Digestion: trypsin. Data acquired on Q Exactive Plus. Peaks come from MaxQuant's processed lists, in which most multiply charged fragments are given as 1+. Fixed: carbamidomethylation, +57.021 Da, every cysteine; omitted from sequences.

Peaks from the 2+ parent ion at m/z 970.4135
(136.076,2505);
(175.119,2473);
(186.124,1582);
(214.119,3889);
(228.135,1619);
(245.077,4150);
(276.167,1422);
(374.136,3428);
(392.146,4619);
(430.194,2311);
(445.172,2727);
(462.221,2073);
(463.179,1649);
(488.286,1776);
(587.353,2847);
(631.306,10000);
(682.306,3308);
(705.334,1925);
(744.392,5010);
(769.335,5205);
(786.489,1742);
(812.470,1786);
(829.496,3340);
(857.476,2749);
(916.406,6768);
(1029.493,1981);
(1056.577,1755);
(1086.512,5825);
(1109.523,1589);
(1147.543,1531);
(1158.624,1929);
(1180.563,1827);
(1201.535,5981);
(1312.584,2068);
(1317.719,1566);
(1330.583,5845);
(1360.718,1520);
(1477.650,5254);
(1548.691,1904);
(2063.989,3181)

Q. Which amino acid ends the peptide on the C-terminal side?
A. K = lysine.

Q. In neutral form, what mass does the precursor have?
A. It is 1938.812 Da, since (m/z − 1.00728) × 2 gives that value.

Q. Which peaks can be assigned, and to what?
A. 462.22 y4, 682.31 y6, 769.34 y7, 916.41 y8, 1029.49 y9, 1086.51 y10, 1201.54 y11, 1330.58 y12, 1477.65 y13, 1548.69 y14, 245.08 b2, 392.15 b3, 463.18 b4, 374.14 b3-18, 445.17 b4-18, 136.08 imm(Y)

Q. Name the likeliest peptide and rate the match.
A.
1. EDFAFEDGLFSGYDAEK: near certain